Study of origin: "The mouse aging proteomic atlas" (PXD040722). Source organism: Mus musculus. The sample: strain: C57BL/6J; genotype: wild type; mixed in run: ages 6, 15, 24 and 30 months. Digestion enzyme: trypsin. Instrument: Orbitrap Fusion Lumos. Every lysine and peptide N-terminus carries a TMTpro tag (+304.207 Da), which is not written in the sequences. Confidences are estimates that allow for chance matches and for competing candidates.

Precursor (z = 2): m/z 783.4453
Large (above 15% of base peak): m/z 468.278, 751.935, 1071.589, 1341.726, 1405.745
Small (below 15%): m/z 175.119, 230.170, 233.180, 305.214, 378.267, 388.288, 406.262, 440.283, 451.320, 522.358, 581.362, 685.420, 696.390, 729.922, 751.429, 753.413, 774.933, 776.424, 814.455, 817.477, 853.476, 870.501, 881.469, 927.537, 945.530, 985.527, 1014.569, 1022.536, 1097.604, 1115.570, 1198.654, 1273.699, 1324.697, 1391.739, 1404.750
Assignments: y1 +K 451.320, y2 +A 522.358, y3 +Y 685.420, y5 +GQ 870.501, y6 +N(deam) 985.527, b1 +Y 468.278, b2 +I 581.362, b3 +N(deam) 696.390, b4 +G 753.413, b5 +Q 881.469, b7 +YA 1115.570, y5-17 853.476, a1 440.283, precursor-17^2+ 774.933, cleaved tag 305.214
Call: YIN(deam)GQYAK
Reliability: confident, 99%
Molecular formula: C60[13C]14H114N12[15N]4O20
Monoisotopic mass: 1564.8746 Da
Matched intensity: 34%
Bonds covered: 7 of 7
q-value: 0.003
Protein: FK506-binding protein 15 (Fkbp15, Q6P9Q6)
Position in protein: 84-91
Protein's organism: Mus musculus
Neutral mass: 1564.876 Da